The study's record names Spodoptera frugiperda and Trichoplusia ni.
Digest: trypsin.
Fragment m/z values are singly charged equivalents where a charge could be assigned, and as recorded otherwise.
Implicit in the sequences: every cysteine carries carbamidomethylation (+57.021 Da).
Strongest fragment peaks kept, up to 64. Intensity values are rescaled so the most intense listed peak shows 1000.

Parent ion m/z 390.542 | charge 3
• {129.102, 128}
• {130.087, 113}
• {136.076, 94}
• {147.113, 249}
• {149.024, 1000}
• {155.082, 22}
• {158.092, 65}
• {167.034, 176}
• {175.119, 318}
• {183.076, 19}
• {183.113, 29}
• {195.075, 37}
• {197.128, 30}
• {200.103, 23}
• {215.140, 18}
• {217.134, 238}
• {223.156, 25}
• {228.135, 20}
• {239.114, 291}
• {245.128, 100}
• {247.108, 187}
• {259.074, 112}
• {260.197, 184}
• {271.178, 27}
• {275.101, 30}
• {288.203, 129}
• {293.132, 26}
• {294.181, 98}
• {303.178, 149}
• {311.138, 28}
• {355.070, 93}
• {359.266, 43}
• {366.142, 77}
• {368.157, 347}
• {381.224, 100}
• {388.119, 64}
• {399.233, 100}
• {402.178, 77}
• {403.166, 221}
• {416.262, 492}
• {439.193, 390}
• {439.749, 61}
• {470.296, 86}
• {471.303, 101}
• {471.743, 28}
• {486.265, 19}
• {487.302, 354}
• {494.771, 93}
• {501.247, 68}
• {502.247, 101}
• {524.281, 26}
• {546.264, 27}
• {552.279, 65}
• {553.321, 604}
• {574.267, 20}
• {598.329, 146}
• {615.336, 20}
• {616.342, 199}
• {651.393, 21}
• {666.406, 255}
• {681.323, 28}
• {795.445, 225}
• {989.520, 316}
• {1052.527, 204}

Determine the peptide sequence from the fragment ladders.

Taking the precursor at m/z 390.542 with its charge of 3+, we get a neutral mass of 1168.604 Da.

With water plus a proton (19.018) as the starting point, the y ladder from the C-terminus reads:
y1 175.119: +156.101 = R
y2 303.178: +128.059 = Q
y3 416.262: +113.084 = L/I
y4 553.321: +137.059 = H
y5 666.406: +113.085 = L/I
y6 795.445: +129.039 = E
Step from the final y ion to the whole peptide (MH+): 374.17 = residues left unassigned

Together the steps give (374.17 Da)ELHLQR, with each open stretch written as its mass. Each L may be isoleucine.

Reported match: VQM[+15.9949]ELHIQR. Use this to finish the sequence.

374.17 = VQM[+15.9949] (calculated 374.162)
Whole peptide: calculated 1168.602 Da, measured 1168.604.

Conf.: confident
Fragment annotation:
* 158.092 = y1-NH3
* 175.119 = y1
* 228.135 = b2
* 303.178 = y2
* 399.233 = y3-NH3
* 416.262 = y3
* 439.749 = y7-CH4SO(2+)
* 471.743 = y7(2+)
* 553.321 = y4
* 666.406 = y5
* 795.445 = y6
* 1052.527 = y8-H2O